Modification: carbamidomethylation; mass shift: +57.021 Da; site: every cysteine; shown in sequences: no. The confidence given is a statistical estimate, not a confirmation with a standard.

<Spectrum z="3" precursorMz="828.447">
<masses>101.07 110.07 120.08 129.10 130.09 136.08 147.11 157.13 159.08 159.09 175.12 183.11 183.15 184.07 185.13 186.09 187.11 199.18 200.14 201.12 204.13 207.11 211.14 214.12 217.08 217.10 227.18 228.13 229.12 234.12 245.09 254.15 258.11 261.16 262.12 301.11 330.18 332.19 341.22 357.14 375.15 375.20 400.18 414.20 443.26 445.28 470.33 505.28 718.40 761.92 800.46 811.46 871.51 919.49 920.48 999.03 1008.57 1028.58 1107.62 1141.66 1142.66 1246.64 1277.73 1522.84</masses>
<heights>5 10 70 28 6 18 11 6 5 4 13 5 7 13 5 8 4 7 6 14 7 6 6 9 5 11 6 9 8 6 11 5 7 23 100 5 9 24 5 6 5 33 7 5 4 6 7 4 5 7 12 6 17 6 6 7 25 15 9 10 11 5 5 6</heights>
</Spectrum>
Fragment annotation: 262.12 -> b2 | 120.08 -> imm(F) | 375.20 -> b3 | 129.10 -> y1-H2O | 1008.57 -> y11 | 332.19 -> y4 | 261.16 -> y3 | 871.51 -> y10 | 201.12 -> LS internal | 800.46 -> y9 | 147.11 -> y1 | 245.09 -> b2-NH3 | 110.07 -> imm(H) | 228.13 -> NL internal | 1107.62 -> y12 | 229.12 -> EV internal | 186.09 -> AN internal | 761.92 -> y17(2+) | 204.13 -> y2 | 199.18 -> LL-CO internal | 234.12 -> a2 | 1522.84 -> y17 | 130.09 -> y1-NH3 | 445.28 -> y5 | 200.14 -> NL-CO internal | 227.18 -> LL internal | 157.13 -> LA-CO internal | 811.46 -> y18(2+) | 919.49 -> y20(2+) | 185.13 -> LA internal | 183.11 -> LS-H2O internal | 375.15 -> SASE internal | 341.22 -> NLL internal | 159.08 -> SA internal | 1277.73 -> y14 | 718.40 -> y16(2+) | 187.11 -> y2-NH3
Call: FNLLSASEVSGTGLVHAGANLLAGGK (prob. 99%)
Theoretical neutral mass: 2482.3180 Da
Share of listed intensity explained: 71%
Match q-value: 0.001
Source protein: Cytochrome b-c1 complex subunit 2, mitochondrial (ucr-1, O60044)
Location: 377-402
Residues whose order the peaks leave open: F1-N2, L4-A6, S7-E8, G11-T12, G13-L14, G18-L21

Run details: The sample was sourced from Neurospora crassa. Sample details: strain: FGSC 2489; genotype: wild type; medium: Vogel's salts, pre-grown on 2% sucrose; treatment: glucomannodextrins; dose: 2 mM; time: 2 minute. Proteins were proteolysed with trypsin. Recorded on Q Exactive.